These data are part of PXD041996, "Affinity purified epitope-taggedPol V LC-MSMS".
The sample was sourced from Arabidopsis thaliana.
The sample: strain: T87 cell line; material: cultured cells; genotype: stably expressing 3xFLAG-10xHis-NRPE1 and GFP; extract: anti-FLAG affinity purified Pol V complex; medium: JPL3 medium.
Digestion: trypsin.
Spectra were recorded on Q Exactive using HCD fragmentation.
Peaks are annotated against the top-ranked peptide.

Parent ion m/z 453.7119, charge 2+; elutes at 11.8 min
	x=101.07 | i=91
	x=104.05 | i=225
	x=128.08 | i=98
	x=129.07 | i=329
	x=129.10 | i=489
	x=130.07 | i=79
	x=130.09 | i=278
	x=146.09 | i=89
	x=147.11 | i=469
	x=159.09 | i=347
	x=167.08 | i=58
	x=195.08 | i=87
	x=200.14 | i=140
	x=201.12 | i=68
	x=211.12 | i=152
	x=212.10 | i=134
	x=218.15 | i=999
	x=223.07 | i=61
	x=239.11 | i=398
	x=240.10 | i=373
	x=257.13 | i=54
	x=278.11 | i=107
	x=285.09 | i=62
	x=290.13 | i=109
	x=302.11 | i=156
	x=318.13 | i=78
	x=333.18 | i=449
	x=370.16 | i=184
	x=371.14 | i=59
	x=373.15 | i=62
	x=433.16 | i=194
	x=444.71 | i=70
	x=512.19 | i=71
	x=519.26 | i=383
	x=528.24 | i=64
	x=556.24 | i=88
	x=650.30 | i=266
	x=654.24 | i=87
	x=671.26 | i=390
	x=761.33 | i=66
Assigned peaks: y1 = 147.11, y2 = 218.15, y3 = 333.18, y4 = 519.26, y5 = 650.30, b2 = 257.13, y1-H2O = 129.10, y1-NH3 = 130.09, y2-H2O = 200.14, y2-NH3 = 201.12, y6-NH3 = 761.33, b2-H2O = 239.11, b2-NH3 = 240.10, b3-H2O = 370.16, b3-NH3 = 371.14, b4-H2O = 556.24, b5-H2O = 671.26, a1 = 101.07, prec-H2O²⁺ = 444.71, int. MW-CO = 290.13, int. WD = 302.11, int. MW = 318.13, int. WDA = 373.15, int. MWD = 433.16, imm. M = 104.05, imm. W = 159.09
ID: QQMWDAK
Probability: 0.99
Not ruled out: none in contention
Chemical formula: C39H59N11O12S; Theoretical neutral mass: 905.4065 Da; Precursor error: +3.0 ppm; Intensity explained: 81%; Cleavages seen: 5 of 6; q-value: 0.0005; Precursor neutral mass: 905.409 Da; Residues whose order the peaks leave open: none